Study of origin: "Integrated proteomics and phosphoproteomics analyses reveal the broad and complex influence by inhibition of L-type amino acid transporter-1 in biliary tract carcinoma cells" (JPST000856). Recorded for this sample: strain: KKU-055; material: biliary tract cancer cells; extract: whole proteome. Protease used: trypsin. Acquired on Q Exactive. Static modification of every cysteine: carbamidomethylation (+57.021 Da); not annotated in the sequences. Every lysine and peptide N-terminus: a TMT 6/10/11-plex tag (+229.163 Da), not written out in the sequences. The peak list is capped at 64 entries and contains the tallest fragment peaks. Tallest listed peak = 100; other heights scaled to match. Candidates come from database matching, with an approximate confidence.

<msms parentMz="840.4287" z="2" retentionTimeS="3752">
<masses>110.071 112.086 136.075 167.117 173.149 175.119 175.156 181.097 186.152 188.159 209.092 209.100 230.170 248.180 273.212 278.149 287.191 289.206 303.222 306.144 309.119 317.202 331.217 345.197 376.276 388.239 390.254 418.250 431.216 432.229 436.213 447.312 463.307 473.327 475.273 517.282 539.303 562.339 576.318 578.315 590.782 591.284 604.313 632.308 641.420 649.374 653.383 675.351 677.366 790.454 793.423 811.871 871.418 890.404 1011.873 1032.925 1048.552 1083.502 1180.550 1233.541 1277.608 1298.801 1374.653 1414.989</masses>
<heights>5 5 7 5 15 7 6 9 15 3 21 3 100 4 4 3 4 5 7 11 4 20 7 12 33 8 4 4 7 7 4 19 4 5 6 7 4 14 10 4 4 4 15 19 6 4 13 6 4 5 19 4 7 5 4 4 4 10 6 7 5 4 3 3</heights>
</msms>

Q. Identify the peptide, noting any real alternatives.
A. TGEDGSNLDDAK
Confidence: 0.99
Runners-up: none found

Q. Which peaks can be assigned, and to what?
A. 230.170 intact tag, 376.276 y1, 447.312 y2, 632.308 b4, 604.313 a4, 562.339 y3, 388.239 b2, 1233.541 b10, 331.217 b1, 303.222 a1, 517.282 b3, 790.454 y5, 890.404 b7, 677.366 y4, 1048.552 y8